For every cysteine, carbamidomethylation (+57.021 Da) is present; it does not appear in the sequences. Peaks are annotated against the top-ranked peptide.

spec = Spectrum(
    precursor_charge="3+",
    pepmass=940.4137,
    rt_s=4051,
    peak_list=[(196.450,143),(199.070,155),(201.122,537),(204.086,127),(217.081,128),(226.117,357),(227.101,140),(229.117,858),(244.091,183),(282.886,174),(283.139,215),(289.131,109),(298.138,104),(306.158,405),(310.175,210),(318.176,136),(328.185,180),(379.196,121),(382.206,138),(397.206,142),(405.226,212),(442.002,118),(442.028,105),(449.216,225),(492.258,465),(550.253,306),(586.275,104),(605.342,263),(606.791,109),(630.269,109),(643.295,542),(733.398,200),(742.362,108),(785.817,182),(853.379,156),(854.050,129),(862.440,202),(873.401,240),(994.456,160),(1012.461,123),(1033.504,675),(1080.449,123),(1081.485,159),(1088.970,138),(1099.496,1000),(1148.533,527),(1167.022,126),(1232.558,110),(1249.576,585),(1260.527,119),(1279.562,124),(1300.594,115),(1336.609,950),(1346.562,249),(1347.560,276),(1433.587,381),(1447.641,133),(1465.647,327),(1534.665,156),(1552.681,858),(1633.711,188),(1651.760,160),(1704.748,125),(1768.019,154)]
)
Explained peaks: 318.176 [y3+ +GNK]; 449.216 [y4+ +M]; 586.275 [y5+ +H]; 742.362 [y7+ +VG]; 873.401 [y8+ +M]; 1099.496 [y10+ +PE]; 550.253 [y10++]; 630.269 [y11++ +C]; 1346.562 [y12+ +S]; 1433.587 [y13+ +S]; 1633.711 [y15+ +SI]; 1704.748 [y16+ +A]; 1088.970 [y20++]; 1167.022 [y22++ +GV]; 1279.562 [y24++ +PQ]; 853.379 [y24+++]; 643.295 [b7+]; 1081.485 [y10-H2O+]; 1080.449 [y20-NH3++]; 244.091 [b3-H2O+]; 283.139 [int PQG]; 382.206 [int PQGV]; 1347.560 [y12+ M+1]
Rank 1: SSSPQGVNQETASISSCPEMVGHMGNK - 0.99
Mods: only the fixed ones; Theoretical neutral mass: 2818.2320 Da; Mass error: -4.5 ppm; Matched intensity: 33%; Source protein: Connector enhancer of kinase suppressor of Ras 1 (cnksr1, A0A671VAN0); Protein positions: 429-455; Protein's organism: Sparus aurata; Measured neutral mass: 2818.219 Da

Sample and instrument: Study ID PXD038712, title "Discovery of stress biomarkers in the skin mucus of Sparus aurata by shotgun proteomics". The specimen is from Sparus aurata. Gilthead seabream were exposed to mild and more intense levels of different stressors (overcrowding, repeated net-handling, hypoxia) in triplicate tanks, with four fish per tank sampled. Skin mucus proteomes were profiled by shotgun proteomics to find minimally invasive stress biomarkers and stress-related pathway changes. Conditions of this sample: material: skin mucus; treatment: repeated net-handling. Proteins were cut into peptides with trypsin. The data come from Q Exactive.